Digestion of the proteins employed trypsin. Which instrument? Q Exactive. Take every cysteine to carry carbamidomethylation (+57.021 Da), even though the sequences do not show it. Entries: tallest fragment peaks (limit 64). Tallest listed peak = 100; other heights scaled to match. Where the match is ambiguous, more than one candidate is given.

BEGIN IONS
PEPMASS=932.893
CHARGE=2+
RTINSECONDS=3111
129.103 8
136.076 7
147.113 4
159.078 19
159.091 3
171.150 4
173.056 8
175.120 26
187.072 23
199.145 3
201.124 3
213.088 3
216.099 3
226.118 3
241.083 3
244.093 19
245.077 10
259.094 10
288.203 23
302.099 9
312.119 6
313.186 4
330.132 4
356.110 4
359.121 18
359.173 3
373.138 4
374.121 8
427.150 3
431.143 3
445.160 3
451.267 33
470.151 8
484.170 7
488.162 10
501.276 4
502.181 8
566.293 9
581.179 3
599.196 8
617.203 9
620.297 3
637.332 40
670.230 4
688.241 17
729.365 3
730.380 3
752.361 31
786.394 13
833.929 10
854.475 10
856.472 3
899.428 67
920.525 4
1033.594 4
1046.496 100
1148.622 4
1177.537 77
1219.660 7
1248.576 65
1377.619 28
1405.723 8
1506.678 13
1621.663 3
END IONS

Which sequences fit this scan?
DAGDEEAMFFDADYIR
How sure: high, 99%

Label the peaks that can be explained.
y1 at 175.120; y2 at 288.203; y3 at 451.267; y4 at 566.293; y5 at 637.332; y6 at 752.361; y7 at 899.428; y8 at 1046.496; y9 at 1177.537; y10 at 1248.576; y11 at 1377.619; b2 at 187.072; b3 at 244.093; b4 at 359.121; b5 at 488.162; b6 at 617.203; b7 at 688.241; b5-H2O at 470.151; b6-H2O at 599.196; b7-H2O at 670.230; a2 at 159.078; a3 at 216.099; int GD at 173.056; int EE-H2O at 241.083; int DE at 245.077; int EE at 259.094; int GDE at 302.099; int EEA-H2O at 312.119; int EEA at 330.132; int DEE-H2O at 356.110; int AGDE at 373.138; int DEE at 374.121; int GDEE at 431.143; int DEEA at 445.160; Imm-Y at 136.076